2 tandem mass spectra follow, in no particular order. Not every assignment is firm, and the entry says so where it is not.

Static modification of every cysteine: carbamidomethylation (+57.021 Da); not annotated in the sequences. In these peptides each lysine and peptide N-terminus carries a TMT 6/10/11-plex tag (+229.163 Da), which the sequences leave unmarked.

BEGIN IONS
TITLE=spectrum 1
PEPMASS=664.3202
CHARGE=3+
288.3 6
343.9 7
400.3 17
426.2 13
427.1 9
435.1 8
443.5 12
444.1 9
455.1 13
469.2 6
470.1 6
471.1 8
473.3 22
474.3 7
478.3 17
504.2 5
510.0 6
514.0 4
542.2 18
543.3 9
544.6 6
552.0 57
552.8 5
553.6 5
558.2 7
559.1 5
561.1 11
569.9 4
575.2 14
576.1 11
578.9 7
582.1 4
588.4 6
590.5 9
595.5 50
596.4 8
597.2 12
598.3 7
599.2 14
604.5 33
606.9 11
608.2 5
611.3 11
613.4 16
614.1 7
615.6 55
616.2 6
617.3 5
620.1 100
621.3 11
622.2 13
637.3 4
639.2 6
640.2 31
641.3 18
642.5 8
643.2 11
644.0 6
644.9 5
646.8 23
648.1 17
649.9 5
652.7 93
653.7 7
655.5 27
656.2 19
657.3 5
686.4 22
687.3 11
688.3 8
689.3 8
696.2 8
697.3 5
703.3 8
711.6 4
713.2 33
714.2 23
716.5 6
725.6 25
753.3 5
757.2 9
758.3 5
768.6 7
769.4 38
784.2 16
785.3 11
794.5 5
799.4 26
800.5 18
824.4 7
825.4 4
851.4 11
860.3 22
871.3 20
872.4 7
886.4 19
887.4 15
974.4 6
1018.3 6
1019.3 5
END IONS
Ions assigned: y3+ +S[Phospho]LR (455.1) | y4+ +S (542.2) | y5+ +N (656.2) | y6+ +G (713.2) | y7+ +A (784.2) | y8+ +S (871.3) | y9+ +M[Oxidation] (1018.3) | y11++ +SS (597.2) | b5+ (686.4) | b6+ +L (799.4) | b7+ +S (886.4) | b10++ +SM[Oxidation]S (604.5) | b11++ +A (640.2) | b13++ +GN (725.6) | y4-H3PO4+ (444.1) | y6-NH3+ (696.2) | y10-H3PO4++ (504.2) | b8-H2O++ (478.3) | b9-H2O++ (552.0) | b10-H2O++ (595.5) | y5+ 13C (657.3) | b5+ 13C (687.3) | y8+ 13C (872.4)
Peptide call: AGSLQLSSM[Oxidation]SAGNSS[Phospho]LR (fair) / AGSLQLSSM[Oxidation]SAGNS[Phospho]SLR (speculative)
The site of the modification is ambiguous.
Protein: Cordon-bleu protein-like 1 (COBLL1, Q53SF7)

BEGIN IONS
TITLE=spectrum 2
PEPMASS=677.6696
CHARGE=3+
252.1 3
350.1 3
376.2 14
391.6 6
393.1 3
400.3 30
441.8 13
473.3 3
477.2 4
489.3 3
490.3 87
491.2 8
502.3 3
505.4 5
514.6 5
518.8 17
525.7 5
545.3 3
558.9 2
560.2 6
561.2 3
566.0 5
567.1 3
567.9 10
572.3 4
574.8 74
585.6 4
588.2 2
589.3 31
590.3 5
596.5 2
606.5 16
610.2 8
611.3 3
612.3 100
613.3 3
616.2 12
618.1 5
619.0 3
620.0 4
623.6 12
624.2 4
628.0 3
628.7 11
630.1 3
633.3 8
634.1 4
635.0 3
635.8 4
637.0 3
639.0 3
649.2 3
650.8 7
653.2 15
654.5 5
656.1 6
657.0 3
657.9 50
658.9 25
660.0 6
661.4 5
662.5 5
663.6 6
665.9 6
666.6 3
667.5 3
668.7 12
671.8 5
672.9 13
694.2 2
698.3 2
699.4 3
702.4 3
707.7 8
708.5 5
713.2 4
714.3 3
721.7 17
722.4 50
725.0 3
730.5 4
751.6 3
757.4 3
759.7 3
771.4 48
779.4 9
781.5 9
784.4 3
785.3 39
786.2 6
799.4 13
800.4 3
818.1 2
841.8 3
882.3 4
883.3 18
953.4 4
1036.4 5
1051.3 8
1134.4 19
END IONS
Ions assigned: y1+ +K (376.2) | y2+ +N (490.3) | y3+ +V (589.3) | y4+ +L (702.4) | y5+ +P (799.4) | y5++ (400.3) | y8++ +PAT[Phospho] (574.8) | y9++ +A (610.2) | b6+ (883.3) | b8+ +PA (1051.3) | b11++ +T[Phospho]PL (721.7) | b12++ +V (771.4) | y5-H2O+ (781.5) | b6-H3PO4+ (785.3) | b8-H3PO4+ (953.4) | b9-H3PO4+ (1134.4) | b9-H3PO4++ (567.9) | b10-H3PO4++ (616.2) | b11-H3PO4++ (672.9) | b13-H3PO4++ (779.4) | b7-H3PO4++ or y6-H3PO4++ (441.8) | y2+ 13C (491.2) | y3+ 13C (590.3) | b6-H3PO4+ 13C (786.2) | y5+ 13C (800.4)
Peptide call: DQT[Phospho]ASAPAT[Phospho]PLVNK (fair) / DQTAS[Phospho]APAT[Phospho]PLVNK (speculative)
The site of the modification is ambiguous.
Protein: Cordon-bleu protein-like 1 (COBLL1, Q53SF7)

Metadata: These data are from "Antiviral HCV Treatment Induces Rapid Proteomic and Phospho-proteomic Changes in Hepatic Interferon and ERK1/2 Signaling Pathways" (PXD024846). The specimen is from Homo sapiens. The mass spectrometer used for acquisition was Orbitrap Fusion. Fragment m/z values are accurate only to about 0.5.